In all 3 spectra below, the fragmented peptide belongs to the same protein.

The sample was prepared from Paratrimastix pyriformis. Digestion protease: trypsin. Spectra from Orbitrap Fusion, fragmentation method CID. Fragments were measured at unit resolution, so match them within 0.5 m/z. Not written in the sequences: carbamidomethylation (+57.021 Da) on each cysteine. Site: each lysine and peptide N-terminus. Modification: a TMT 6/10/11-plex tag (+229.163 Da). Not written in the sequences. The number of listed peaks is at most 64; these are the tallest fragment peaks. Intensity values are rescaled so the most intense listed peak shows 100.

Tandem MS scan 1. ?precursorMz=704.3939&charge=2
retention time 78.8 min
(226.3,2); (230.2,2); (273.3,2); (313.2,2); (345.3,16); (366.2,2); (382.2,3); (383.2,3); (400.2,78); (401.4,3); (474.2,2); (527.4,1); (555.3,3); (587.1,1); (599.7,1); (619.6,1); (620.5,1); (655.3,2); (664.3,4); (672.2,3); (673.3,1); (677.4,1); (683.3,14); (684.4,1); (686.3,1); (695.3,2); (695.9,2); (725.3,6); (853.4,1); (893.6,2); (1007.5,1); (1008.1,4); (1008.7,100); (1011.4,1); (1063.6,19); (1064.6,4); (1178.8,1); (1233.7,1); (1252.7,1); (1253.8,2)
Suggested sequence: DPIQPIDPQR
Confidence: 99%
Peaks accounted for: 345.3 b1 | 382.2 y3-H2O | 383.2 y3-NH3 | 400.2 y3 | 401.4 y3 13C | 555.3 b3 | 683.3 b4 | 684.4 b4 13C | 725.3 y6 | 893.6 b6 | 1008.7 b7 | 1063.6 y9 | 1064.6 y9 13C

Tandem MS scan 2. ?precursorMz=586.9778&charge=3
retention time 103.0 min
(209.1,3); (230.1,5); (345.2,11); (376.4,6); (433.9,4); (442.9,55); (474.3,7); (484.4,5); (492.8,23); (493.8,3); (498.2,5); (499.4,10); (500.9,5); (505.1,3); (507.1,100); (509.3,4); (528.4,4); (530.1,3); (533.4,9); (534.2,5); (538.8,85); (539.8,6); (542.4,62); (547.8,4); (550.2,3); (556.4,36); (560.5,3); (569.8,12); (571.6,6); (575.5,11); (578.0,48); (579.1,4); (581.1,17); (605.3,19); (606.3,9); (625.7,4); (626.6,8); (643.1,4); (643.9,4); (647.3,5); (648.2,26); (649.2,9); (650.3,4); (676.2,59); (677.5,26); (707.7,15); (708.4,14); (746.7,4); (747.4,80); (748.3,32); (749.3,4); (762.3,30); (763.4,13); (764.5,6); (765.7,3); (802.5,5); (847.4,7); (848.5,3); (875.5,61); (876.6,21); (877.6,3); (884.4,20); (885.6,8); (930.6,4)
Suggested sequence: FGVDNLHAAMELGR
Confidence: 99%
Peaks accounted for: 345.2 y3 | 442.9 y8^2+ | 474.3 y4 | 499.4 y9^2+ | 507.1 b7^2+ | 533.4 b3 or b8-H2O^2+ | 542.4 b8^2+ | 556.4 y10^2+ | 578.0 b9^2+ | 581.1 precursor-H2O^3+ | 605.3 y5 | 606.3 y5 13C | 648.2 b4 | 649.2 b4 13C | 676.2 y6 | 707.7 b11^2+ | 747.4 y7 | 748.3 y7 13C | 762.3 b5 | 763.4 b5 13C | 875.5 b6 | 876.6 b6 13C | 884.4 y8 | 885.6 y8 13C

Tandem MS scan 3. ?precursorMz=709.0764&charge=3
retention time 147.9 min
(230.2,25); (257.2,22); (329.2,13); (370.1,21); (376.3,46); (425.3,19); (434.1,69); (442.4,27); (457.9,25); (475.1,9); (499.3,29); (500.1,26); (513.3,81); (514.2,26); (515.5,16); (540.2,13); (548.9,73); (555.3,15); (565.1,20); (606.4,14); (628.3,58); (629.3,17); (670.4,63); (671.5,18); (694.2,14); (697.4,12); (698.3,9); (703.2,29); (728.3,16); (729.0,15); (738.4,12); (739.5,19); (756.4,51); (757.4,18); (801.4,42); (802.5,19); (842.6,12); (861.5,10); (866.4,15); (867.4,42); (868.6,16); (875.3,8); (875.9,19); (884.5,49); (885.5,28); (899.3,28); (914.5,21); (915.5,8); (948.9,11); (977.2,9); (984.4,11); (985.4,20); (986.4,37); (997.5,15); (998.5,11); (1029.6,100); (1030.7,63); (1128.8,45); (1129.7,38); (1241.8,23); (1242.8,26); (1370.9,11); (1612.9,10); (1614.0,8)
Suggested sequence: VLIDMLDVIQQDHK
Confidence: 99%
Peaks accounted for: 257.2 y2^2+ | 329.2 b1 | 376.3 y1 | 442.4 b2 or y9^3+ | 457.9 b6^2+ | 499.3 y6^2+ | 513.3 y2 | 514.2 y2 13C | 515.5 b7^2+ | 548.9 y7^2+ | 555.3 b3 | 565.1 b8^2+ | 606.4 y8^2+ | 628.3 y3 | 629.3 y3 13C | 670.4 b4 | 671.5 b4 13C | 703.2 precursor-H2O^3+ | 728.3 y10^2+ | 738.4 y4-H2O | 739.5 y4-NH3 | 756.4 y4 | 757.4 y4 13C | 801.4 b5 | 802.5 b5 13C | 842.6 y12^2+ | 866.4 y5-H2O or b13-H2O^2+ | 867.4 y5-NH3 | 868.6 y5-NH3 13C | 875.9 b13^2+ | 884.5 y5 | 885.5 y5 13C | 899.3 y13^2+ | 914.5 b6 | 915.5 b6 13C | 997.5 y6 | 998.5 y6 13C | 1029.6 b7 | 1030.7 b7 13C | 1128.8 b8 | 1129.7 b8 13C | 1241.8 b9 | 1612.9 b12 | 1614.0 b12 13C

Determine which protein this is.
DNA polymerase (PAPYR_2300, A0ABQ8UT51).

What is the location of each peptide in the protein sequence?
DPIQPIDPQR (36-45), VLIDMLDVIQQDHK (434-447), FGVDNLHAAMELGR (741-754).

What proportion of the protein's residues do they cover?
They cover 3% of the protein, 38 of its 1203 residues.